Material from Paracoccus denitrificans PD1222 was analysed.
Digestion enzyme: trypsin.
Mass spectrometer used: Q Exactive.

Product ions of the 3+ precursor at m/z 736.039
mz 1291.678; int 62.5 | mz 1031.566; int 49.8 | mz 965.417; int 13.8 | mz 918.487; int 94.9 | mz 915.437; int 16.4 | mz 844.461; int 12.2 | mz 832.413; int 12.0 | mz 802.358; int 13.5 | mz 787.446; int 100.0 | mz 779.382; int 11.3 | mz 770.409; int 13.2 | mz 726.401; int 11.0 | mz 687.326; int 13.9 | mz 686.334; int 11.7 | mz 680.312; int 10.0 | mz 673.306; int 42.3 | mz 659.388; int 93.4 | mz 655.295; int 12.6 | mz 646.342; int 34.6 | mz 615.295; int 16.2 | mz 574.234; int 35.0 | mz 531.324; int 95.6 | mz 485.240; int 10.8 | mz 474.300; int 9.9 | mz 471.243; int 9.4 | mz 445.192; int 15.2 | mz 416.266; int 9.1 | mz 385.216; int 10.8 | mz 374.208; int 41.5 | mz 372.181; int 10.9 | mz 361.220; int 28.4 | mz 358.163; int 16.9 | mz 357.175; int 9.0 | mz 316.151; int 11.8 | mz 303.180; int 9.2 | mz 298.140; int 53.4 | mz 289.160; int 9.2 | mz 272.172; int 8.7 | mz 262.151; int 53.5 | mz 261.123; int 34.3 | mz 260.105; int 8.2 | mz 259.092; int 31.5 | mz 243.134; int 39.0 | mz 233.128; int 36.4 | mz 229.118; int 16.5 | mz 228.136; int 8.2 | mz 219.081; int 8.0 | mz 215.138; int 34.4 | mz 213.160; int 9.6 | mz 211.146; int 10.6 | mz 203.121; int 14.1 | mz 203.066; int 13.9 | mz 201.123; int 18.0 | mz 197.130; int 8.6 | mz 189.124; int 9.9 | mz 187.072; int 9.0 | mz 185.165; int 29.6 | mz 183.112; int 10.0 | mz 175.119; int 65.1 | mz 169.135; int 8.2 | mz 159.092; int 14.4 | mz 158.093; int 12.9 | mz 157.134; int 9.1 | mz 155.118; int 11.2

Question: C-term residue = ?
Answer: Arginine, R.

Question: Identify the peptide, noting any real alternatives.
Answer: DSIEEVIEPYLMQQGLVSR - high, 99%

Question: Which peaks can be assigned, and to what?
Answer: 158.093 [y1-17], 175.119 [y1], 183.112 [int SI-18], 185.165 [int VI-28], 201.123 [int SI], 203.066 [b2], 213.160 [int VI], 215.138 [int IE-28], 229.118 [int EV], 233.128 [int PY-28], 243.134 [int IE], 259.092 [int EE], 260.105 [int MQ], 261.123 [int PY], 262.151 [y2], 298.140 [b3-18], 316.151 [b3], 358.163 [int EEV], 361.220 [y3], 374.208 [int PYL], 385.216 [y7-18^2], 445.192 [b4], 471.243 [int IEEV], 474.300 [y4], 531.324 [y5], 574.234 [b5], 646.342 [y11^2], 655.295 [b6-18], 659.388 [y6], 673.306 [b6], 770.409 [y7-17], 787.446 [y7], 915.437 [b8], 918.487 [y8], 1031.566 [y9], 1291.678 [y11]

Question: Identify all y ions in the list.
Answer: y1, y2, y3, y4, y5, y6, y7, y8, y9 and y11.

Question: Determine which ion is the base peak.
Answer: Assignment for m/z 787.446: y7, i.e. the last 7 residues (QQGLVSR), charge 1+.

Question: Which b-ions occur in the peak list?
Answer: b2, b3, b4, b5, b6 and b8.